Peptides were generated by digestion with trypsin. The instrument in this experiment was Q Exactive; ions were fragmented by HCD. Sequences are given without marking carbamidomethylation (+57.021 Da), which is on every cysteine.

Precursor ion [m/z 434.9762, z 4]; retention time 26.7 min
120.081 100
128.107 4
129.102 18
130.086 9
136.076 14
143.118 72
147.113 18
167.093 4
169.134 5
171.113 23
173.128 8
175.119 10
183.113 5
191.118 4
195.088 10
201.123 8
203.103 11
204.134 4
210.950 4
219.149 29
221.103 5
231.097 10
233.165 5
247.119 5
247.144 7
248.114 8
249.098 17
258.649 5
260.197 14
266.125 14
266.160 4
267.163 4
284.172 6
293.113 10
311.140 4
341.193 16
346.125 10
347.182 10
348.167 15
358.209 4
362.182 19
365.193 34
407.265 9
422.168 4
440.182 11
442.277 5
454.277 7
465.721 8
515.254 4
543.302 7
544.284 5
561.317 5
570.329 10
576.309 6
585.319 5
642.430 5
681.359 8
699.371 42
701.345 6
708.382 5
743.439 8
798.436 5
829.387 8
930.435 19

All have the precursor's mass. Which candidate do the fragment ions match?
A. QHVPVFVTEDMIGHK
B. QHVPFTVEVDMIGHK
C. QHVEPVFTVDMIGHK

QHVPVFVTEDMIGHK, labeled A.

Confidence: near certain, 99%
Ion assignments: immonium F = 120.081 | y1-H2O = 129.102 | y1-NH3 = 130.086 | int. IG-CO = 143.118 | y1 = 147.113 | int. GH-CO = 167.093 | int. IG = 171.113 | int. VT-CO = 173.128 | int. VT-H2O = 183.113 | int. GH = 195.088 | int. VT = 201.123 | int. TE-CO = 203.103 | int. VF-CO = 219.149 | int. TE = 231.097 | int. VF = 247.144 | b2-H2O = 248.114 | b2-NH3 = 249.098 | b2 = 266.125 | y2-H2O = 266.160 | y2 = 284.172 | y3 = 341.193 | int. TED = 346.125 | b3-H2O = 347.182 | b3-NH3 = 348.167 | b3 = 365.193 | y4 = 454.277 | y8++ = 465.721 | y9++ = 515.254 | b5-H2O = 543.302 | b5-NH3 = 544.284 | b5 = 561.317 | y5 = 585.319 | b6 = 708.382 | y7 = 829.387 | y8 = 930.435